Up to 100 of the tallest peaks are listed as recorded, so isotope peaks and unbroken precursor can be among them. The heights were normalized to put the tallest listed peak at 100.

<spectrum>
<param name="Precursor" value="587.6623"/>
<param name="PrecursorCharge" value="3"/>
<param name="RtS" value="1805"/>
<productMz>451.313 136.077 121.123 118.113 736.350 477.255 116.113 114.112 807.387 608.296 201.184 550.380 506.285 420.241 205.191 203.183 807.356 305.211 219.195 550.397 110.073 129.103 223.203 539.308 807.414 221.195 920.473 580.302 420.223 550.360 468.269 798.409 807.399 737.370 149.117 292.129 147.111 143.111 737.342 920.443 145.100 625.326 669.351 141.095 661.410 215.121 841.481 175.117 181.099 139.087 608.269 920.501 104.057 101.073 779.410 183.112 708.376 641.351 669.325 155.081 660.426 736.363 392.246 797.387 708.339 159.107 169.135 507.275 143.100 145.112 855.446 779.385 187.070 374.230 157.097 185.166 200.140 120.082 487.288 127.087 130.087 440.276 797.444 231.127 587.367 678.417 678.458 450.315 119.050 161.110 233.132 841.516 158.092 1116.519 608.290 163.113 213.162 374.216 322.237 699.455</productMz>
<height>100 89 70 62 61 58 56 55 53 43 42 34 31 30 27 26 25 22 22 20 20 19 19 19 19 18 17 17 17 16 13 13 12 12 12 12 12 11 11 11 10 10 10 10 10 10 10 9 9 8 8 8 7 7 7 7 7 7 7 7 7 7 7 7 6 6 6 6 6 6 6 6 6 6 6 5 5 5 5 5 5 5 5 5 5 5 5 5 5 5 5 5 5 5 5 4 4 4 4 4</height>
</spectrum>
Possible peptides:
#1 [iTRAQ8plex]-DGMQALYQVK[iTRAQ8plex] 99%
Precursor mass error: -5.8 ppm
Share of listed intensity explained: 39%
Backbone bonds with an ion: 9 of 9
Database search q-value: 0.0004
Matched peaks: tag reporter = 114.112; tag reporter = 116.113; tag reporter = 118.113; immonium Y = 136.077; cleaved tag = 305.211; a1 = 392.246; b1 = 420.241; y1 = 451.313; b2 = 477.255; y2 = 550.380; a3 = 580.302; b3 = 608.296; y3-NH3 = 661.410; y3 = 678.458; b4 = 736.363; b5 = 807.399; y4 = 841.516; b6 = 920.473

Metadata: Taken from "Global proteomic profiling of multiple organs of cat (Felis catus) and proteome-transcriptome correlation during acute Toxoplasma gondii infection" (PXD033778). The origin of the sample is Felis catus. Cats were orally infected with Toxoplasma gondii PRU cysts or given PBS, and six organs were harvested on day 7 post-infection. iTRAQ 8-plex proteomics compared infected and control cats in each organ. Recorded for this sample: time: 7 days post-infection. Peptides were generated by digestion with trypsin. Tandem mass spectra were obtained on TripleTOF 5600.